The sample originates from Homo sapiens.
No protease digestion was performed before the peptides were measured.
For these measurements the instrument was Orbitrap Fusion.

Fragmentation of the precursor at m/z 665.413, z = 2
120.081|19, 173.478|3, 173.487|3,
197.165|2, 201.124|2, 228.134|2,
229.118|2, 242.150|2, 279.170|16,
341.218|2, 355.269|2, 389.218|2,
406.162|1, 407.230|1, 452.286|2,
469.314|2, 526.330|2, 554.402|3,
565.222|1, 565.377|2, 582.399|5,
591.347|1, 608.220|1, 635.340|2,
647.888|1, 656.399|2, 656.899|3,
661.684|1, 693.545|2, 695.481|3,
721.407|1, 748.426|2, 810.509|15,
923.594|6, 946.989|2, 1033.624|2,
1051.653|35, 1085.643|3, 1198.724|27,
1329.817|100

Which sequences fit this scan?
{"KLLNIIDLQFL": "99%"}

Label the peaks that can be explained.
120.08 F immonium, 201.12 int. ID-28, 228.13 int. LN, 229.12 int. ID, 242.15 int. LQ, 279.17 y2, 341.22 int. LLN, 355.27 b3, 389.22 y3-18, 407.23 y3, 452.29 b4-17, 469.31 b4, 526.33 b9^2+, 554.40 a5, 565.38 b5-17, 582.40 b5, 591.35 b10-17^2+, 635.34 y5, 656.90 p-17^2+, 695.48 b6, 748.43 y6, 810.51 b7, 923.59 b8, 1051.65 b9, 1198.72 b10, 1329.82 p